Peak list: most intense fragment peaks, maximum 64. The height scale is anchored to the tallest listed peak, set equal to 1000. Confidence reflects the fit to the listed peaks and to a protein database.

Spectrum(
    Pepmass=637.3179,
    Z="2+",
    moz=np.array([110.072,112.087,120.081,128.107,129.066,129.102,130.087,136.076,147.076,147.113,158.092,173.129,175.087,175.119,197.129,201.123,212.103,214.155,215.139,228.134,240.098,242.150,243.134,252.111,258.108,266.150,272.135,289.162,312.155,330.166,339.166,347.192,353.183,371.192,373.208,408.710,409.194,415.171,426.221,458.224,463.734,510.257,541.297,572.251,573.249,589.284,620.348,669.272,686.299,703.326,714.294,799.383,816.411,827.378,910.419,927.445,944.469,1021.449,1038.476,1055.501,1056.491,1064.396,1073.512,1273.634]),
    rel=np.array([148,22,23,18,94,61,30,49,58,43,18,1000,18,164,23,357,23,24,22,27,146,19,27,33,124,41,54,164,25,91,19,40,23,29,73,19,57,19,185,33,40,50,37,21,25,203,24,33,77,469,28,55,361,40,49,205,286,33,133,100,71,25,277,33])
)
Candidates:
  SLEQLNYHNR: 99%
PTMs: none
Formula: C54H84N18O18
Backbone bonds with an ion: 8 of 9
Peak assignments:
imm. H	110.072
imm. R-NH3	112.087
imm. Y	136.076
y1-NH3	158.092
a2	173.129
y1	175.119
b2	201.123
int(QL-CO)	214.155
int(LE-CO)	215.139
int(LN)	228.134
int(EQ-H2O)	240.098
int(QL)	242.150
int(LE)	243.134
int(HN)	252.111
int(EQ)	258.108
y2-NH3	272.135
y2	289.162
b3-H2O	312.155
b3	330.166
int(LEQ-H2O)	353.183
int(LEQ)	371.192
y6^2+	408.710
y3-NH3	409.194
int(NYH)	415.171
y3	426.221
b4	458.224
y4	589.284
y5-NH3	686.299
y5	703.326
y6-NH3	799.383
y6	816.411
y7-NH3	927.445
y7	944.469
y8-H2O	1055.501
y8-NH3	1056.491
y8	1073.512
precursor	1273.634

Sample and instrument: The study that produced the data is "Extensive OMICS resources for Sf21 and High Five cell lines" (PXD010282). Species listed for the study: Spodoptera frugiperda and Trichoplusia ni. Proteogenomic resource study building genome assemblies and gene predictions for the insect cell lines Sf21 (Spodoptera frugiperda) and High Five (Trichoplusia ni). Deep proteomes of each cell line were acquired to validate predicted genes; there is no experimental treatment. The sample: strain: Sf21; material: cells; extract: tryptic peptides, high pH reversed-phase prefractionated; method: MaxQuant Andromeda peak list, HCD FTMS. Enzymatic digestion was performed using trypsin. Peaks come from MaxQuant's processed lists, in which most multiply charged fragments are given as 1+.